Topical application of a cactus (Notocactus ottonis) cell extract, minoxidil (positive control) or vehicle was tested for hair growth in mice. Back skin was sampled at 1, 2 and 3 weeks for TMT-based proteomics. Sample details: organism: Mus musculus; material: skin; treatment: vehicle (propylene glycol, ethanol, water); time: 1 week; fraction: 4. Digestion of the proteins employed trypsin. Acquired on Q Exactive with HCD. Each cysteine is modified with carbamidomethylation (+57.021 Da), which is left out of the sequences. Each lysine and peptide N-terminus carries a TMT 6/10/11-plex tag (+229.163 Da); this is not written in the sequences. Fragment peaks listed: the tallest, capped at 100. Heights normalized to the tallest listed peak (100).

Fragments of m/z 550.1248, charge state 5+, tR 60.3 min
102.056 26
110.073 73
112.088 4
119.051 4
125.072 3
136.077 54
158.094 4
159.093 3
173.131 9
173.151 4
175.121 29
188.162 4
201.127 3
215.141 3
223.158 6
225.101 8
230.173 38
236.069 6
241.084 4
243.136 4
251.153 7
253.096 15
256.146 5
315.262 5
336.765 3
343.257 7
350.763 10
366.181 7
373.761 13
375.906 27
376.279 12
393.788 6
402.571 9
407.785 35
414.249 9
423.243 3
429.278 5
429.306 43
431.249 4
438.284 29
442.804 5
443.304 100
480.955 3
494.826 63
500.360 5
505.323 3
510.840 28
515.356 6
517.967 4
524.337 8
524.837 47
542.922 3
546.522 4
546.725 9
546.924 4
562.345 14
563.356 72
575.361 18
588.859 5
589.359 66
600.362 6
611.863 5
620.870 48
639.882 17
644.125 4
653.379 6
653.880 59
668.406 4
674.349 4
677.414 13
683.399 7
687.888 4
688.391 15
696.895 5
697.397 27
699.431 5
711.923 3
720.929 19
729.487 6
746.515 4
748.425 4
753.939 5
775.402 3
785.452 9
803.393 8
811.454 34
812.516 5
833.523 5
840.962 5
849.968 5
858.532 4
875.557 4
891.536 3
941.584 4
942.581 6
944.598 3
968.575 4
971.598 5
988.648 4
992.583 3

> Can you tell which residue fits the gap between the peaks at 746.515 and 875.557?
With a residue mass of 129.043, glutamate (E) matches the gap of 129.042.

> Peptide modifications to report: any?
None.

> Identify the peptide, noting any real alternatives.
IKNAYEESLDHLETLKR [99%]

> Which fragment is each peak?
175.121 y_1+; 746.515 y_4+; 373.761 y_4++; 875.557 y_5+; 438.284 y_5++; 988.648 y_6+; 494.826 y_6++; 563.356 y_7++; 375.906 y_7+++; 620.870 y_8++; 414.249 y_8+++; 677.414 y_9++; 720.929 y_10++; 480.955 y_10+++; 785.452 y_11++; 849.968 y_12++; 343.257 b_1+; 350.763 b_2++; 407.785 b_3++; 443.304 b_4++; 524.837 b_5++; 589.359 b_6++; 653.880 b_7++; 697.397 b_8++; 753.939 b_9++; 811.454 b_10++; 158.094 y_1-NH3+; 515.356 y_2-NH3+; 729.487 y_4-NH3+; 858.532 y_5-NH3+; 429.278 y_5-H2O++; 611.863 y_8-H2O++; 668.406 y_9-H2O++; 711.923 y_10-H2O++; 840.962 y_12-H2O++; 688.391 b_8-H2O++; 315.262 a_1+; 546.522 prec-H2O^5; 546.725 prec-NH3^5; 173.131 internal-SL-CO; 201.127 internal-SL; 215.141 internal-TL; 223.158 internal-HL-CO; 225.101 internal-DH-CO; 243.136 internal-LE; 251.153 internal-HL; 253.096 internal-DH; 366.181 internal-LDH; 102.056 E immonium; 110.073 H immonium; 112.088 R-NH3 immonium; 136.077 Y immonium; 230.173 intact tag; 546.924 prec-NH3^5 isotope

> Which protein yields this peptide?
Myosin-1 (Myh1, Q5SX40, Mus musculus), residues 1491 to 1507.

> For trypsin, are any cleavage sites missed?
After K2 and K16; 2 in total.